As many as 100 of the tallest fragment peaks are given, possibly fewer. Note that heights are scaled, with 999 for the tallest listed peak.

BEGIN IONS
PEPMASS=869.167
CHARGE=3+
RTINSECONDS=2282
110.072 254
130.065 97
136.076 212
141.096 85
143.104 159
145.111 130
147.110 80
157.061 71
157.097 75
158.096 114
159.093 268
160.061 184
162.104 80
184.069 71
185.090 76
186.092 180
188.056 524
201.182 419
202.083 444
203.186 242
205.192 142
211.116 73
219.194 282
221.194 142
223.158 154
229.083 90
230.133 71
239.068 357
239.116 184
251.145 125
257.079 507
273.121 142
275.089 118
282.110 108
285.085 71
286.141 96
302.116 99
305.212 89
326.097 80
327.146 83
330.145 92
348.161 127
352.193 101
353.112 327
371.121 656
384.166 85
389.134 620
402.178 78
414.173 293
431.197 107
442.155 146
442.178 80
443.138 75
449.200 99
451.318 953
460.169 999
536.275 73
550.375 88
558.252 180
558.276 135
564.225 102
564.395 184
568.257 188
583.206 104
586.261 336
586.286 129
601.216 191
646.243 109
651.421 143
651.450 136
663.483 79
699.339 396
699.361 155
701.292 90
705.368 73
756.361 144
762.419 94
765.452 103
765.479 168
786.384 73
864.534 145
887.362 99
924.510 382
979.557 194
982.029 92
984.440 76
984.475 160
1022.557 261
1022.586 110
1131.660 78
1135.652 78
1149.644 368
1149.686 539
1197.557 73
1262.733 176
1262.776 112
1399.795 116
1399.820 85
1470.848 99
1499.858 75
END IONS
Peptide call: [iTRAQ8plex]-SSTISLELPPEAENAVLVK[iTRAQ8plex]
Est. probability: 60%
Not ruled out: none
Marked peaks:
whole tag	305.212
y1	451.318
b8	1135.652
y11	1470.848

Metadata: Origin (species): Arachis hypogaea. Experimental condition: run type: fraction series; material: shell; extract: high-pH reversed-phase peptide fraction; itraq channels: mixed treatment conditions. The proteins had been digested by trypsin. Instrument for these spectra: TripleTOF 5600.